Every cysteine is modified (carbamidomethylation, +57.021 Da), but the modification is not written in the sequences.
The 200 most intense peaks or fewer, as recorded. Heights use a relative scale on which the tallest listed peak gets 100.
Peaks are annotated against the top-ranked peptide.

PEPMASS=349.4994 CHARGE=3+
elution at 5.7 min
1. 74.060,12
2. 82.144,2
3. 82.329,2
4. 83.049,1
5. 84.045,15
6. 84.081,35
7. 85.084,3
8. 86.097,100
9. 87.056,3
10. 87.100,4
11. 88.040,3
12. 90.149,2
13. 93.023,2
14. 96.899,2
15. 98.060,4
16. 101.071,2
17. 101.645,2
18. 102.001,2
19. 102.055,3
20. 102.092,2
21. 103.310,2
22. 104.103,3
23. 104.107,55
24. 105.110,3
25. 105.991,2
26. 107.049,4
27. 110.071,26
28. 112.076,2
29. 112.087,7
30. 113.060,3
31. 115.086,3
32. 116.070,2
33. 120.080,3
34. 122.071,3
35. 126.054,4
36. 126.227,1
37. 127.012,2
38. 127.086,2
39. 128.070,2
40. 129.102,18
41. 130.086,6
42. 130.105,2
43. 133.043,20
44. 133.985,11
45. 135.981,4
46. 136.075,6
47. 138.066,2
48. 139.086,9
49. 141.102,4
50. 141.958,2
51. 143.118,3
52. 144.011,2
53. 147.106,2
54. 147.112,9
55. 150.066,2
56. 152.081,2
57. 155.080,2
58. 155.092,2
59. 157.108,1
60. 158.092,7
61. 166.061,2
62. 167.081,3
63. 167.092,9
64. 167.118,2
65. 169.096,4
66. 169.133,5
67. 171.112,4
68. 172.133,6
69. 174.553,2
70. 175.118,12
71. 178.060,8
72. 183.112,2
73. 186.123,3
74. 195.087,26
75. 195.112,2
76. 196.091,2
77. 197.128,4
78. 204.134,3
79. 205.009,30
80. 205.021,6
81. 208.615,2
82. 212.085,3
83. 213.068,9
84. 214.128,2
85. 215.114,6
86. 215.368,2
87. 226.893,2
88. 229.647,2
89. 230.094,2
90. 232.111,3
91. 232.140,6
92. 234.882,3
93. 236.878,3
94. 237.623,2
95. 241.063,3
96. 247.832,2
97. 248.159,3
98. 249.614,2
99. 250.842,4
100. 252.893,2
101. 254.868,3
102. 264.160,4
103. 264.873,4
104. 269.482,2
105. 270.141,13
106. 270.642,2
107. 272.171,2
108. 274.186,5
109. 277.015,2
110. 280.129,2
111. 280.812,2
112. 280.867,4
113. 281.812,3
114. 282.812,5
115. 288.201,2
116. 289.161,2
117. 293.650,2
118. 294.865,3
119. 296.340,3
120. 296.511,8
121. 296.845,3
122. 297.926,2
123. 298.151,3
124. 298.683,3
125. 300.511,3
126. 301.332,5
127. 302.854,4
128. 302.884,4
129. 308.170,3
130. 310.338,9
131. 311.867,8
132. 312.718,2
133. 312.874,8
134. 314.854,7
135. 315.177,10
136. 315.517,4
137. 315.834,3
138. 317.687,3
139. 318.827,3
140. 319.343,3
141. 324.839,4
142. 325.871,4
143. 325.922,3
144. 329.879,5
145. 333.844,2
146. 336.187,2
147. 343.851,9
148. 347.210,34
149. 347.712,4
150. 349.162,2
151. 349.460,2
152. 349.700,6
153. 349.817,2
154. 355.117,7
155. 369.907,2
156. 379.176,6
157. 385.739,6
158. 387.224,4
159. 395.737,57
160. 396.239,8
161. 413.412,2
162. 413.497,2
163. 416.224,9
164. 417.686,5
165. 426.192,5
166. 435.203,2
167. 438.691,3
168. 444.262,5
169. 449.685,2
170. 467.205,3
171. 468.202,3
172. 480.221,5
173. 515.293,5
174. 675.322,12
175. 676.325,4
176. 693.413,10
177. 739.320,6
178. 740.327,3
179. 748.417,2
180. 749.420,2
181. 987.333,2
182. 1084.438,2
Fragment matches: 175.118 y1 +R | 232.140 y2 +G | 379.176 y3 +M(+15.99) | 480.221 y4 +T | 739.320 y6 +CV | 438.691 y7++ +H | 467.205 y8++ +G | 171.112 b2 +LG | 308.170 b3 +H | 468.202 b4 +C | 157.108 y1-H2O | 158.092 y1-NH3 | 214.128 y2-H2O | 215.114 y2-NH3 | 315.177 y3-CH4SO | 416.224 y4-CH4SO | 515.293 y5-CH4SO | 675.322 y6-CH4SO | 435.203 y8-CH4SO++ | 143.118 a2 | 355.117 GHC internal | 74.060 imm(T) | 86.097 imm(L/I) | 110.071 imm(H) | 112.087 imm(R-NH3) | 133.043 imm(C(cam)) | 87.100 imm(L/I) isotope | 676.325 y6-CH4SO isotope | 740.327 y6 isotope
Possible identities:
1) LGHCVTM(+15.99)GR | 99%
Modifications: oxidation on M7
Elemental formula: C41H71N15O13S2
Theoretical neutral mass: 1045.4797 Da
Error: -3.2 ppm
Share of listed intensity explained: 27%
Protein: Cytosolic acyl coenzyme A thioester hydrolase (Acot7, Q91V12)
Location: 51-59
Measured neutral mass: 1045.476 Da
Order taken from the database: none

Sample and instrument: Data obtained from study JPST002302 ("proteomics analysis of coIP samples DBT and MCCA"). Source species: Mus musculus. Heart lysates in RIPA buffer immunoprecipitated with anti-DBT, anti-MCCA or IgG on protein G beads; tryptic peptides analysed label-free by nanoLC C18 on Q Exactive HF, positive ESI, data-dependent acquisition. Sample conditions: treatment: anti-MCCA antibody pull-down. Cleaved with trypsin. Tandem mass spectra were obtained by HCD.